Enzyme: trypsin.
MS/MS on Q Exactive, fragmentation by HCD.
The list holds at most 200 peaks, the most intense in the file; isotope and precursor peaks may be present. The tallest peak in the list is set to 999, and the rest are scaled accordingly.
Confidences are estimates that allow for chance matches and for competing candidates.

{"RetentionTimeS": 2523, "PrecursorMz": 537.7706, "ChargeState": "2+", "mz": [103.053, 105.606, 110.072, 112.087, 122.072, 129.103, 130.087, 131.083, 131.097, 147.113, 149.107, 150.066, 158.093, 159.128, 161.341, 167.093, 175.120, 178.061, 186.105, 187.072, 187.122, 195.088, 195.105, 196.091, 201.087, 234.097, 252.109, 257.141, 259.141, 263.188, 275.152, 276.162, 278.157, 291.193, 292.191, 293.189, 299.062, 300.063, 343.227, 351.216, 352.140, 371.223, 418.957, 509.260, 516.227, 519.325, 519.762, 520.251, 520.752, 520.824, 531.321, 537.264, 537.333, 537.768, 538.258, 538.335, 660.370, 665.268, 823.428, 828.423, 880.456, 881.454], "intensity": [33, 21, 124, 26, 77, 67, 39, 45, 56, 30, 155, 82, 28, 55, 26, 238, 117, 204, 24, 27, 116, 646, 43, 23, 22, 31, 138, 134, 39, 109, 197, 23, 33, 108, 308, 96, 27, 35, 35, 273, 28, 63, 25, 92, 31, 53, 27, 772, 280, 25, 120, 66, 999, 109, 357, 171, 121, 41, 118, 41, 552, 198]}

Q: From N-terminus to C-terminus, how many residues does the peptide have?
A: Peptide length = 10 residues.

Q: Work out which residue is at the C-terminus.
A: It is arginine (R).

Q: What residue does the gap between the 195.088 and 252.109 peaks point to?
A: The distance between the peaks is 57.021, which fits the residue mass of glycine (G), 57.021.

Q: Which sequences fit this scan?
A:
#1 GHGYEGVVTR [confident]

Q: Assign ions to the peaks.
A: 195.088 b2, 880.456 y8, 167.093 a2, 881.454 y8+i, 252.109 b3, 110.072 Imm-H, 660.370 y6, 531.321 y5, 823.428 y7, 175.120 y1, 537.768 precursor²⁺, 509.260 y9²⁺, 259.141 y2-NH3, 234.097 b3-H2O, 158.093 y1-NH3, 112.087 Imm-R-NH3, 196.091 b2+i, 276.162 y2

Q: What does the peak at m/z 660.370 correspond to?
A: m/z 660.370, ion y6, the last 6 residues (EGVVTR), charge 1+.

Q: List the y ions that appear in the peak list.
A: y1, y2, y5, y6, y7, y8 and y9.

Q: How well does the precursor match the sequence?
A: Against the calculated m/z of 537.7700, the error is +1.2 ppm.

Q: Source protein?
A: 60S ribosomal protein L3 (LOC112284138, A9SGV3), residues 226 to 235 (shared; other genes: 2).